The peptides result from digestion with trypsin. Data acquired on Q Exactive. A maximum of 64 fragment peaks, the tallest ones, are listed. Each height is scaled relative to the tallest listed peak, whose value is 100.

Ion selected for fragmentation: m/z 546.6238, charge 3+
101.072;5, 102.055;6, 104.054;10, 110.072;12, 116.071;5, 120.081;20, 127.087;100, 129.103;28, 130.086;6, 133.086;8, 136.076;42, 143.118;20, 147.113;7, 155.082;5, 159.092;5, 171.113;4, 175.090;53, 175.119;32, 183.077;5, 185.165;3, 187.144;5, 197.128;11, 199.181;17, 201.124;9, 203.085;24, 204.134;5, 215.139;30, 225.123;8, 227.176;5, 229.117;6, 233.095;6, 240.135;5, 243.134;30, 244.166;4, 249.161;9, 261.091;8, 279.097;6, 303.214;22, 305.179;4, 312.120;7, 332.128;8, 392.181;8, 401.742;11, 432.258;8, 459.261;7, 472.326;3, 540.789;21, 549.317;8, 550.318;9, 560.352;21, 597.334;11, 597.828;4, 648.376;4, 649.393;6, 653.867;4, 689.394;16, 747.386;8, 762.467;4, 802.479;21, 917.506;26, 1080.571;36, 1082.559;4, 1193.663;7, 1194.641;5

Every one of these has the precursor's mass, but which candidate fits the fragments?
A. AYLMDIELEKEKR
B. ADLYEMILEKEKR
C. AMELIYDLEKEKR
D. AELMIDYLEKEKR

Option: C; peptide: AMELIYDLEKEKR. Counting the matched b and y ions gives 7 for A, 7 for B, 16 for C and 11 for D.

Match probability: 99%
Interpreted peaks: 102.06 -> imm. E, 104.05 -> imm. M, 136.08 -> imm. Y, 175.09 -> a2, 175.12 -> y1, 199.18 -> internal LI-CO, 201.12 -> internal DL-CO, 203.09 -> b2, 215.14 -> internal EL-CO, 225.12 -> internal EL-H2O, 227.18 -> internal LI, 229.12 -> internal DL, 233.10 -> internal ME-CO, 243.13 -> internal EL, 261.09 -> internal ME, 279.10 -> internal YD, 303.21 -> y2, 332.13 -> b3, 392.18 -> internal IYD, 401.74 -> y6 2+, 432.26 -> y3, 459.26 -> y7 2+, 540.79 -> y8 2+, 560.35 -> y4, 597.33 -> y9 2+, 653.87 -> y10 2+, 689.39 -> y5, 802.48 -> y6, 917.51 -> y7, 1080.57 -> y8, 1193.66 -> y9